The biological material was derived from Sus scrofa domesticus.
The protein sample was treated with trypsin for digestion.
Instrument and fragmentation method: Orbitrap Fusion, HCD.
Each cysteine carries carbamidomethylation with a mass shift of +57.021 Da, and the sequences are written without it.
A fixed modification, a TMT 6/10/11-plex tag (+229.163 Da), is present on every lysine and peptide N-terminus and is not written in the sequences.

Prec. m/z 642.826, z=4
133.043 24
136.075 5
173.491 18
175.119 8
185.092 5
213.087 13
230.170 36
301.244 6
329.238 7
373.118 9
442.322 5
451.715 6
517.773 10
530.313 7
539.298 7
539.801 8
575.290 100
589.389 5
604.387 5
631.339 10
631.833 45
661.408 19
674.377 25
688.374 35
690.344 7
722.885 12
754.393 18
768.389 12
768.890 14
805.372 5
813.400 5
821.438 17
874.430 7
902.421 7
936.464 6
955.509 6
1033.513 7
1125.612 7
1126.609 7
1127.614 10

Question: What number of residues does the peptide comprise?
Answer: Residues: 18.

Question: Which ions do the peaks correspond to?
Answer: y(3) +KDI at 604.387, y(4) +G at 661.408, y(5) +C at 821.438, y(6) +D at 936.464, y(7) +P at 1033.513, b(7)^2 at 517.773, b(8)^2 +D at 575.290, b(9)^2 +I at 631.833, b(10)^2 +L at 688.374, b(11)^2 +C at 768.389, b(13)^2 +PD at 874.430, int(PD-28) at 185.092, int(PD) at 213.087, int(CPD) at 373.118, int(GKD) at 530.313, int(DCGK) at 690.344, int(PDCGKD) at 902.421, imm. C(cam) at 133.043, cleaved tag at 230.170, b(11)^2 isotope at 768.890

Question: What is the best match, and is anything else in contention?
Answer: GFVTERDDILCPDCGKDI
ID confidence: very high, 99%

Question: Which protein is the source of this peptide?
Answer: Four and a half LIM domains 2 (A0A8D0RCU1), residues 316 to 333; the same sequence is also encoded elsewhere (other genes: 2).

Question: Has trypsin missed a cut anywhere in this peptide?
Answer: The missed-cleavage count is 2, with no cut after R6 and K16.

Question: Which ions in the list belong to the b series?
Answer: b7, b8, b9, b10, b11 and b13.

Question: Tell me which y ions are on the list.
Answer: y3, y4, y5, y6 and y7.